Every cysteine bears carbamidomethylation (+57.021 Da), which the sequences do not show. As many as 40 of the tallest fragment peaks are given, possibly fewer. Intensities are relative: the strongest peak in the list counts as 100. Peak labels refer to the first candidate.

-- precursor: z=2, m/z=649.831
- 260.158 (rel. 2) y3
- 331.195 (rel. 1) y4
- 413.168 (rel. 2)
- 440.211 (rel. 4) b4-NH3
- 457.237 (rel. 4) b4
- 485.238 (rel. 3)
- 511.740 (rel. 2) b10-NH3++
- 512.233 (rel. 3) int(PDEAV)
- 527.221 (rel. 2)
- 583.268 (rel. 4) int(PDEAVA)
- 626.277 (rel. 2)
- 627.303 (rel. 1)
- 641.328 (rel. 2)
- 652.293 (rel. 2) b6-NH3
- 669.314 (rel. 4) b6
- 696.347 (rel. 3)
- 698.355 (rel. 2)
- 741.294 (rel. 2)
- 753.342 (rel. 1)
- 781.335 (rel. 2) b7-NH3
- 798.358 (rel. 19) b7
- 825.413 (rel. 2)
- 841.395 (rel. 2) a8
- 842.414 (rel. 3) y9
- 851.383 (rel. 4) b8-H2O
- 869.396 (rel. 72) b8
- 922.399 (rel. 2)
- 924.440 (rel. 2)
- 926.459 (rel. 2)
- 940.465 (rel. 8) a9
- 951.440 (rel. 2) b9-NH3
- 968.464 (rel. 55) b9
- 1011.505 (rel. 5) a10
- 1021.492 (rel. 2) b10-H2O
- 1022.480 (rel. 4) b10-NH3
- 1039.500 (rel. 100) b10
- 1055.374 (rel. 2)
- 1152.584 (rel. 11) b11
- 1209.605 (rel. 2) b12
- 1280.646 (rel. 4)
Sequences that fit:
1. KDVNPDEAVAIGA 0.99
Calculated monoisotopic mass: 1297.6514 Da
Share of listed intensity explained: 91%
Backbone bonds with an ion: 8 of 12
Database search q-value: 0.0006
Specificity: one end was not made by the enzyme
Stretches of unproven order: K1-N4, P5-D6

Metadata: Cleaved with trypsin. Run on timsTOF Pro.